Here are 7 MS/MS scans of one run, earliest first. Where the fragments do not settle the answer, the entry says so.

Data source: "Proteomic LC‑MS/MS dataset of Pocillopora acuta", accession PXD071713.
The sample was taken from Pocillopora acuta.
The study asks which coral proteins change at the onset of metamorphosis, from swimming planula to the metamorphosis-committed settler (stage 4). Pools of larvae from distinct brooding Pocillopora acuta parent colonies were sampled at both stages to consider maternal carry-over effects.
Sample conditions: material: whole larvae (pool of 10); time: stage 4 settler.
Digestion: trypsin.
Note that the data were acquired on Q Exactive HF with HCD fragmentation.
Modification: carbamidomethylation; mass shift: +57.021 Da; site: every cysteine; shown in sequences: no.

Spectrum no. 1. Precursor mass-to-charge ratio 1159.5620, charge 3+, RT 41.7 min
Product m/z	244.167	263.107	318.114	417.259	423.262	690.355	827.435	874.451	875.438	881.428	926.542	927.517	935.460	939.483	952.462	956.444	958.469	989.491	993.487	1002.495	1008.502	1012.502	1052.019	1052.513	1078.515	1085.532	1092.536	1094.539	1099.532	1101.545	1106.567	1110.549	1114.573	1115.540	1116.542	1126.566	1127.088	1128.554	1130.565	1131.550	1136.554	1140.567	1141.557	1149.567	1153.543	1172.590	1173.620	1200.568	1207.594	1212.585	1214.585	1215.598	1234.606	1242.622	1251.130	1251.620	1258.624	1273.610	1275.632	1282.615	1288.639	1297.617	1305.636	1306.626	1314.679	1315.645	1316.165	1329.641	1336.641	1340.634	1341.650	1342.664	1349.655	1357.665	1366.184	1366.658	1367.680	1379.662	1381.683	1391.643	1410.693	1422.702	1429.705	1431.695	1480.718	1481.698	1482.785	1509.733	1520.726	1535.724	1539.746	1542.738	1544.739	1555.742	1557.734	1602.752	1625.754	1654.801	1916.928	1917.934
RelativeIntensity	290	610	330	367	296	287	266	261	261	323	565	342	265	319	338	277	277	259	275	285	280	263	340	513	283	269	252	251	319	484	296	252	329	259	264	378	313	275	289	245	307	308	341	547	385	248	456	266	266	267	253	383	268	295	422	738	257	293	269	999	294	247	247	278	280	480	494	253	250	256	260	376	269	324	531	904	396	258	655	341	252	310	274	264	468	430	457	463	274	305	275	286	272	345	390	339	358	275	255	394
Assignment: GTLDEDLTEADIVSTVEFNHDGELLATGDKGGR selected as M+2
Conf.: good, 90%
Formula: C146H232N40O58 | Bonds covered: 14 of 32
Ions assigned: a3 (244.167), y4 (417.259), y7 (690.355), y19(2+) (1008.502), y20(2+) (1052.019), y20(2+) iso1 (1052.513), y21-H2O(2+) (1092.536), y21(2+) (1101.545), y22-NH3(2+) (1149.567), y12 (1173.620), y23(2+) (1215.598), y24-NH3(2+) (1242.622), y24(2+) (1251.130), y13 (1288.639), y25-H2O(2+) (1306.626), y25(2+) (1315.645), y26-NH3(2+) (1357.665), y26(2+) (1366.184), y27(2+) (1422.702), b29-H2O(2+) (1520.726), y29-H2O(2+) (1535.724), y15 (1539.746), b15-H2O (1542.738), y29(2+) (1544.739), b18-H2O (1917.934)

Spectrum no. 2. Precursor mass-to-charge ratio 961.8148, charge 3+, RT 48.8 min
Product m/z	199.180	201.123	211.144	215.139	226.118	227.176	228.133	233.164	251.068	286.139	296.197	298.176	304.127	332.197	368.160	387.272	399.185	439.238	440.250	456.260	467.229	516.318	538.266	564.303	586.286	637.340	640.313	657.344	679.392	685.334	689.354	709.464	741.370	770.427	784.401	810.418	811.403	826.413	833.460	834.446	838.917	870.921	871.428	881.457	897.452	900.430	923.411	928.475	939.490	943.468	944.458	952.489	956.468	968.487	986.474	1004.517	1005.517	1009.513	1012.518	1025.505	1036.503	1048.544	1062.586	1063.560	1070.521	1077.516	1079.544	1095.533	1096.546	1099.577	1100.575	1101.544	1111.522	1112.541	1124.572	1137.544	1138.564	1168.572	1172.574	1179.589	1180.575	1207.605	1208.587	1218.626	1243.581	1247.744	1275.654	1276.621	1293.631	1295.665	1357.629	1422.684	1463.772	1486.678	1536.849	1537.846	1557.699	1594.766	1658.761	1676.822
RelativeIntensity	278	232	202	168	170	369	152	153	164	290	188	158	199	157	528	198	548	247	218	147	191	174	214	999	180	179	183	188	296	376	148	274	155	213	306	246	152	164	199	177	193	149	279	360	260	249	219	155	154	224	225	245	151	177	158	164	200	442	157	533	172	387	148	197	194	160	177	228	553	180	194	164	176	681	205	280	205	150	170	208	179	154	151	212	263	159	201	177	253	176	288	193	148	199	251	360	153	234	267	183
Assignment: FGYVFAVSGPVVTAENM(ox)SGAAMYELVR selected as M+2
Conf.: fair, 65%
Competing matches: FGYVFAVSGPVVTAENMSGAAM(ox)YELVR selected as M+2 [speculative, 20%]
These differ only in where the modification sits.
Ions assigned, taking the likeliest candidate: int(PVV) (296.197), b3 (368.160), y3 (387.272), b4 (467.229), y4 (516.318), a6 (657.344), b6 (685.334), b7 (784.401), y6 (810.418), b8 (871.428), y7 (881.457), y8 (952.489), y9 (1009.513), b10 (1025.505), y10 (1096.546), b11 (1124.572), y11-CH4SO (1179.589), y11 (1243.581), y12-CH4SO (1293.631), y12 (1357.629), y13 (1486.678), y14 (1557.699), y15 (1658.761)

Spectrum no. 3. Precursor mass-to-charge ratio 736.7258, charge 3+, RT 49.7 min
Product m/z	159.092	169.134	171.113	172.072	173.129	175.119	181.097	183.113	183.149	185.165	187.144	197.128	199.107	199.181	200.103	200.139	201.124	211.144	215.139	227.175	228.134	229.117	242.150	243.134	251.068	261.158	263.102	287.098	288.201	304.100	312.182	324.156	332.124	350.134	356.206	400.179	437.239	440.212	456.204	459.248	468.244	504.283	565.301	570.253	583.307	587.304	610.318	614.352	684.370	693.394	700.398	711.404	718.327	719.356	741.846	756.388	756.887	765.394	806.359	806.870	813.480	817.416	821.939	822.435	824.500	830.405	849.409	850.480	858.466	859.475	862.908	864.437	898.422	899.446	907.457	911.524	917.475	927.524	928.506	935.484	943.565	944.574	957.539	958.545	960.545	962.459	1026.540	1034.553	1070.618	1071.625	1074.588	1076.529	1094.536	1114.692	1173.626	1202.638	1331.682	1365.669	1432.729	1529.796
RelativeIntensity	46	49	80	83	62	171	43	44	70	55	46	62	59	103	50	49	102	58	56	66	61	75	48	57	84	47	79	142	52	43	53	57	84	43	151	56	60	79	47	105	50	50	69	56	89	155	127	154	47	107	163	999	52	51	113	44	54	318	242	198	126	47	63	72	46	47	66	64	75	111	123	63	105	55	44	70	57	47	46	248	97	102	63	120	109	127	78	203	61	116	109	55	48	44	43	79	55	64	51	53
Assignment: LGPGGLDPVEVFDSLPPELQK selected as M+1
Conf.: good, 90%
Formula: C101H159N23O32 | Bonds covered: 8 of 20
Ions assigned: b2 (171.113), int(GGL) (228.134), int(PPE) (324.156), int(FDS-H2O) (332.124), int(FDS) (350.134), y6(2+) (356.206), int(LPPE) (437.239), int(PGGLD) (440.212), int(PELQ) (468.244), int(PPELQ) (565.301), y10(2+) (587.304), b7 (610.318), y5 (614.352), y6-H2O (693.394), y6 (711.404), y8 (911.524), b10-H2O (917.475), b10 (935.484), y9 (1026.540), b11 (1034.553), y10 (1173.626), b14-H2O (1365.669)

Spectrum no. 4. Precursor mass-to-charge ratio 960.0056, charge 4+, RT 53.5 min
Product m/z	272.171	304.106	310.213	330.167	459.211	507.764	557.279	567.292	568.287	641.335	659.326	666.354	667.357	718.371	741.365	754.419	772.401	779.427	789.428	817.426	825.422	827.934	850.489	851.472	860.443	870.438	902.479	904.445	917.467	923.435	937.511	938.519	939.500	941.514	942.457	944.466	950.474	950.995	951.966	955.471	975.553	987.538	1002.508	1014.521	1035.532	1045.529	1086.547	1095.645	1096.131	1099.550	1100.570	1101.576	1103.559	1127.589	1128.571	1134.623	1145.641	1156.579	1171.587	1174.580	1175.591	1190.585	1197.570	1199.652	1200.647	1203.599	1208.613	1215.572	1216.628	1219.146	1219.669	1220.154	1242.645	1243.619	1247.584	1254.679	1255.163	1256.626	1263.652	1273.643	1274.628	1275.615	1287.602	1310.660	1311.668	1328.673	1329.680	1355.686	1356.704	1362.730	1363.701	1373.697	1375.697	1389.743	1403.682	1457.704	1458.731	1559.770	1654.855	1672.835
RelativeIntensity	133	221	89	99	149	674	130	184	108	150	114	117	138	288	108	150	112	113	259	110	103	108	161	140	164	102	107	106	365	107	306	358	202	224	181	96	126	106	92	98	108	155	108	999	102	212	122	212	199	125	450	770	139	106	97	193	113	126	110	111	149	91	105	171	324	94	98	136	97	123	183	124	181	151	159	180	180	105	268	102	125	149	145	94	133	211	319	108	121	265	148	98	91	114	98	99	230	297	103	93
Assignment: SELESLLADEQLASCPVLLLGNKIDIPGAASEDVIR selected as M+1
Conf.: good, 85%
Competing matches: SELESLLADEQLASCPVLLLGN(deam)KIDIPGAASEDVIR [speculative, 5%]
The extra dalton could be deamidation or an isotope peak.
Formula: C166H279N43O58S | Bonds covered: 15 of 35
Ions assigned, taking the likeliest candidate: int(PVL) (310.213), b3 (330.167), b4 (459.211), y10(2+) (507.764), b6 (659.326), y6 (718.371), b7 (772.401), b8-H2O (825.422), y16(2+) (827.934), y8 (860.443), y9 (917.467), y10 (1014.521), y21(2+) (1095.645), y11 (1127.589), b11-H2O (1197.570), b11 (1215.572), y23(2+) (1219.146), y12 (1242.645), y24(2+) (1254.679), b12-H2O (1310.660), b12-H2O iso1 (1311.668), b12 (1328.673), b12 iso1 (1329.680), y16 (1654.855)

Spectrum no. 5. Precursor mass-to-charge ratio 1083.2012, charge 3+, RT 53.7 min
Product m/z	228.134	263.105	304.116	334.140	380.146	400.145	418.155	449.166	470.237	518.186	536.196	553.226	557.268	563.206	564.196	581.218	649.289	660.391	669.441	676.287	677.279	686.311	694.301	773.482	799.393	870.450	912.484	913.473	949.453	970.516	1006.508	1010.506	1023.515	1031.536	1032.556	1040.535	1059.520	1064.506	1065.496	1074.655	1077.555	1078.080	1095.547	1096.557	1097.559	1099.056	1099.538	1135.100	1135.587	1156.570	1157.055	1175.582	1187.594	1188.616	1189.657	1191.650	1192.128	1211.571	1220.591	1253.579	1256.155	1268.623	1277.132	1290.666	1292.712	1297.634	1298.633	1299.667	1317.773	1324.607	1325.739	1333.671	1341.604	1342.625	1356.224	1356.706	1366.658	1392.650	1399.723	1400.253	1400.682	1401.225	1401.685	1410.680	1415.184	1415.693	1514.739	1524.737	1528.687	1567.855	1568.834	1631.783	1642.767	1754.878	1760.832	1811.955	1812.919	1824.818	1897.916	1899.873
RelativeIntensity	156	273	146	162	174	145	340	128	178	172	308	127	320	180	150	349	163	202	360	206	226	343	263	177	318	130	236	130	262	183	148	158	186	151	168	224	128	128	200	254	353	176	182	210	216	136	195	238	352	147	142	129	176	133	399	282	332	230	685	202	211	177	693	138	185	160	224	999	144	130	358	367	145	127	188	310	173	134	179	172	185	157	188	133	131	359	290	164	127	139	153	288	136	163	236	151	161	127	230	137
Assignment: AFDDSISELDTLKEDSYKDSTLIMQLLR selected as M+1
Conf.: firm, 99%
Formula: C141H228N34O51S | Bonds covered: 16 of 27
Ions assigned: int(DST) (304.116), b3 (334.140), b4 (449.166), b5-H2O (518.186), b5 (536.196), b6 (649.289), y5 (660.391), y6 (773.482), y16(2+) (970.516), y9 (1074.655), y19(2+) (1135.100), y10 (1189.657), y20(2+) (1191.650), y21(2+) (1256.155), y22-H2O(2+) (1290.666), y22(2+) (1299.667), y11 (1317.773), y23(2+) (1356.224), y24(2+) (1399.723), y26(2+) (1514.739), y13 (1567.855), y15 (1811.955)

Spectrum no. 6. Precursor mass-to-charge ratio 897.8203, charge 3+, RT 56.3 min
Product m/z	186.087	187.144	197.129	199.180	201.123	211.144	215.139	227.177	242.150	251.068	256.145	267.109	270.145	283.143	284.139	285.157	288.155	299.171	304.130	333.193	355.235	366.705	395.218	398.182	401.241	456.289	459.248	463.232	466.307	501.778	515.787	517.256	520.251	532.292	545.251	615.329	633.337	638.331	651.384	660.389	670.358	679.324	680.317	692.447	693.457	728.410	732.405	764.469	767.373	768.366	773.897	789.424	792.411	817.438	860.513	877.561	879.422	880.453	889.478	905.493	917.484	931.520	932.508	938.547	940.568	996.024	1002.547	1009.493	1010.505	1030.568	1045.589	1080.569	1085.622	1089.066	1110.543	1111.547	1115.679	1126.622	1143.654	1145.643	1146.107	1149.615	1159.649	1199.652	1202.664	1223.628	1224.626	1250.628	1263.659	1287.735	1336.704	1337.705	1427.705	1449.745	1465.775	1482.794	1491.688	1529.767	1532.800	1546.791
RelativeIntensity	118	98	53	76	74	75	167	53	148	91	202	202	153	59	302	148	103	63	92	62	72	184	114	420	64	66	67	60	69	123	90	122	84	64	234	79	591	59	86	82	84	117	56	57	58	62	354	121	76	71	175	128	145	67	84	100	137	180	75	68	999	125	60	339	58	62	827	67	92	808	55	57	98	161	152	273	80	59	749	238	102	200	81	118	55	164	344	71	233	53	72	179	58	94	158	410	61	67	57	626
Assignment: HEPVGIVGQIIPWNFPLLM(ox)QAWK selected as M+2
Conf.: firm, 99%
Formula: C129H193N31O30S | Bonds covered: 18 of 22
Ions assigned: int(GQ) (186.087), int(PV) (197.129), int(II-CO) (199.180), int(IP) (211.144), int(II) (227.177), int(QI) (242.150), int(PW-CO) (256.145), b2 (267.109), int(PW) (284.139), int(VGQ) (285.157), int(GQI) (299.171), y2 (333.193), int(QII) (355.235), b7(2+) (366.705), b8(2+) (395.218), int(PWN) (398.182), b9(2+) (459.248), b4 (463.232), int(PVGIV) (466.307), y8(2+) (501.778), b10(2+) (515.787), b5 (520.251), y4 (532.292), int(PWNF) (545.251), b6-H2O (615.329), b6 (633.337), int(PLLM(ox)QA) (670.358), y5 (679.324), y6-CH4SO (728.410), b7 (732.405), y12(2+) (773.897), b8 (789.424), y6 (792.411), y7 (905.493), b9 (917.484), y8-CH4SO (938.547), y8 (1002.547), b10 (1030.568), y9-CH4SO (1085.622), b11-NH3 (1126.622), b11 (1143.654), y9 (1149.615), y10-CH4SO (1199.652), y10 (1263.659), y11 (1449.745), y12-CH4SO (1482.794), y12-NH3 (1529.767), y12 (1546.791)

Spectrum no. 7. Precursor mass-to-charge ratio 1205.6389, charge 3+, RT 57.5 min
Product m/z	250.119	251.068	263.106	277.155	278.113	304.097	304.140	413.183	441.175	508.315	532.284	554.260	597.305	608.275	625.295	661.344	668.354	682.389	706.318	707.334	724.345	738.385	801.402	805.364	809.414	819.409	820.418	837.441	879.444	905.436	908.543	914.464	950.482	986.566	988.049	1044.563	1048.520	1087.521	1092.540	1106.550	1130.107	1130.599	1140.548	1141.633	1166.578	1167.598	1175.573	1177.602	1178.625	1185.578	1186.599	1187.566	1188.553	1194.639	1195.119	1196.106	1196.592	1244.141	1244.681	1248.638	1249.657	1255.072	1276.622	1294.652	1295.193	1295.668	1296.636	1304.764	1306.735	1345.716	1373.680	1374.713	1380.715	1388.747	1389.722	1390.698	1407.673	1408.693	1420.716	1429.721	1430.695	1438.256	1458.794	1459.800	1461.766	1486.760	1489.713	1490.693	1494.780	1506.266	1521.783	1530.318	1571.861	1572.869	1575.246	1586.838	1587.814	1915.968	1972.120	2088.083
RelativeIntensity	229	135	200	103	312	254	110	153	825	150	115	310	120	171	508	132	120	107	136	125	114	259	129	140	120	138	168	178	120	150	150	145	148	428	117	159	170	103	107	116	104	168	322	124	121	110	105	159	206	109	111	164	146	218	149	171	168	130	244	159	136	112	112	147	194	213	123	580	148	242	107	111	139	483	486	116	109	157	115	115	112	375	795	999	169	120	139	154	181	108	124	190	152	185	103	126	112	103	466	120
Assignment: NYYIAIVSTTVETADPEAELKPALDLLGHVIEK selected as M+2
Conf.: good, 90%
Formula: C164H262N38O53 | Bonds covered: 14 of 32
Ions assigned: a2 (250.119), b2 (278.113), a3 (413.183), b3 (441.175), b4 (554.260), a5 (597.305), b5-NH3 (608.275), b5 (625.295), y6 (682.389), b6 (738.385), b7-NH3 (820.418), b7 (837.441), y8 (908.543), y18(2+) (986.566), y21(2+) (1130.107), y21(2+) iso1 (1130.599), y22(2+) (1194.639), b24(2+) (1295.668), y12 (1304.764), y26(2+) (1388.747), y27(2+) (1438.256), b28(2+) (1494.780), y29(2+) (1530.318), y18 (1972.120)